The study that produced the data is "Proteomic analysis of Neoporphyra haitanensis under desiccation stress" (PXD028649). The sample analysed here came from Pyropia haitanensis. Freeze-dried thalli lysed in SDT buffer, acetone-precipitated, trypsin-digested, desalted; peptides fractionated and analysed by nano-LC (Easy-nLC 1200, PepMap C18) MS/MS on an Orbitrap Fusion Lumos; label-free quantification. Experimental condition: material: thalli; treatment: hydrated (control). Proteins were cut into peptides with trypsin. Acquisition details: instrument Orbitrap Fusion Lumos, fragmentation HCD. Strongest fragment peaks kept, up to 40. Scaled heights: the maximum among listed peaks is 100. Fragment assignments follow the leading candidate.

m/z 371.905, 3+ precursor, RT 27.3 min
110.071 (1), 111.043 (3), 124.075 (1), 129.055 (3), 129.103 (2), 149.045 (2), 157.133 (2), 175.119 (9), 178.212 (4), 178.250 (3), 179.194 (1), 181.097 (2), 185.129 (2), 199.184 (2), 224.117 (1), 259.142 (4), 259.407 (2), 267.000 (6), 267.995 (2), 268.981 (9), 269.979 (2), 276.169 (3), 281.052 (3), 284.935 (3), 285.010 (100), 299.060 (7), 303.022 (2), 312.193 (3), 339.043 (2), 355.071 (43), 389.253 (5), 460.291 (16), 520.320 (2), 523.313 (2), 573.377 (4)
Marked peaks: 175.119 -> y1, 276.169 -> y2, 389.253 -> y3, 460.291 -> y4, 573.377 -> y5, 259.142 -> y2-NH3
Peptide call: KTPTIIALTR
Assignment confidence: confident
Next best: none found
Modifications: none
Share of listed intensity explained: 16%
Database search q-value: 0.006
Residues whose order the peaks leave open: K1-I5